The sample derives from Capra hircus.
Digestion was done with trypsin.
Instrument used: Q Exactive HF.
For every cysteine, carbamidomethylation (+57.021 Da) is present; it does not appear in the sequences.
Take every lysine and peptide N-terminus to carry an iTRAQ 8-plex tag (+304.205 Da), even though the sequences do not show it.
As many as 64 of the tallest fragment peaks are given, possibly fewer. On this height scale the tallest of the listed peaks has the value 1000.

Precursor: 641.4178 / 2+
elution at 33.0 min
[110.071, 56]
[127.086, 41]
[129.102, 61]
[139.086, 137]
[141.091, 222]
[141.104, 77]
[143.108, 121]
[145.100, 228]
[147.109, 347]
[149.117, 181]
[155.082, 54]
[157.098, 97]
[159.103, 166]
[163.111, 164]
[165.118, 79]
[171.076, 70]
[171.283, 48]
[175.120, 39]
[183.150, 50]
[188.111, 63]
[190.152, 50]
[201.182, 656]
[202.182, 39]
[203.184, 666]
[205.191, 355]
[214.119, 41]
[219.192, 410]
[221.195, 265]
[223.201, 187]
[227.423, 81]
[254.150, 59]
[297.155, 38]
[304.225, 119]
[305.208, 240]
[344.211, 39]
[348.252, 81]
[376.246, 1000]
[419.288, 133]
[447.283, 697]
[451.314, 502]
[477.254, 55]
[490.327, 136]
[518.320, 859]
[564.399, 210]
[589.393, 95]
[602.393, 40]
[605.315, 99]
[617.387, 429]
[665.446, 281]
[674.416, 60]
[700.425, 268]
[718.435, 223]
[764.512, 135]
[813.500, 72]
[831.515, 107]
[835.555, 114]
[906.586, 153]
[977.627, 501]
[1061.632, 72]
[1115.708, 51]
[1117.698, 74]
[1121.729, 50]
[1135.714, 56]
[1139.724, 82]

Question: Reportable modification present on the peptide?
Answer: Negative.

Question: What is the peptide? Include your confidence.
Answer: AAAVTLK - 99%

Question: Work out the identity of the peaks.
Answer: 305.208 [tag ion]; 348.252 [a1]; 376.246 [b1]; 419.288 [a2]; 447.283 [b2]; 451.314 [y1]; 490.327 [a3]; 518.320 [b3]; 564.399 [y2]; 589.393 [a4]; 617.387 [b4]; 665.446 [y3]; 700.425 [b5-H2O]; 718.435 [b5]; 764.512 [y4]; 813.500 [b6-H2O]; 831.515 [b6]; 835.555 [y5]; 906.586 [y6]

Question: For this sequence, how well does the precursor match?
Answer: Since the calculated m/z is 641.4211, the error works out to -5.2 ppm.

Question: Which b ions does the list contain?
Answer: b1, b2, b3, b4, b5 and b6.

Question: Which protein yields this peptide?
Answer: Dihydrolipoamide acetyltransferase component of pyruvate dehydrogenase complex (PDHX, A0A452EFT1), residues 335 to 341.